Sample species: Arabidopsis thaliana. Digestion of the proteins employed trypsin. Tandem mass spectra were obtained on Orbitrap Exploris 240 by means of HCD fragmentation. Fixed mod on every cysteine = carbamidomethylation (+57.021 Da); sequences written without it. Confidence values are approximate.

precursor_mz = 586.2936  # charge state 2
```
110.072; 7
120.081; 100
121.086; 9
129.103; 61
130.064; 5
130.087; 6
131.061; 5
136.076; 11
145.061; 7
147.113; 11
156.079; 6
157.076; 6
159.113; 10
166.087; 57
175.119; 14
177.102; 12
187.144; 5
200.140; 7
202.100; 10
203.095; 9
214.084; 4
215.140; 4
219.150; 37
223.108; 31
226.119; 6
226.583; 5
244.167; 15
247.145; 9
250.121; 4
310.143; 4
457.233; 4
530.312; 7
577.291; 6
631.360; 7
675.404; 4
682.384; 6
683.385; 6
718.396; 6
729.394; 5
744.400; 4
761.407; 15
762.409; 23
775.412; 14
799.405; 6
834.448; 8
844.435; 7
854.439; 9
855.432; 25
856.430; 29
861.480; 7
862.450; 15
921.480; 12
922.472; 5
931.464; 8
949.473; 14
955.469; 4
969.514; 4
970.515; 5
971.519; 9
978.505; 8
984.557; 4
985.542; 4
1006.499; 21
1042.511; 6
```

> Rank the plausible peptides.
RPYLTSGSSGF (prob. 0.99)

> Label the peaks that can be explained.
{"immonium F": 120.081, "immonium F M+1": 121.086, "immonium Y": 136.076, "y1": 166.087, "y2": 223.108, "y3": 310.143, "b4": 530.312, "precursor-H2O^2": 577.291, "b5": 631.360, "b6": 718.396, "b7": 775.412, "a8": 834.448, "b8-H2O": 844.435, "b8": 862.450, "a9": 921.480, "b9-H2O": 931.464, "b9": 949.473, "a10": 978.505, "b10": 1006.499}

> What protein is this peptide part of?
AB hydrolase-1 domain-containing protein (AXX17_At4g14470, A0A178UU19), residues 316 to 326 (not unique: other genes encoding it, 5).

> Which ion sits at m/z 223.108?
Peak m/z 223.108 -> y2: the last 2 residues (GF), charge 1+.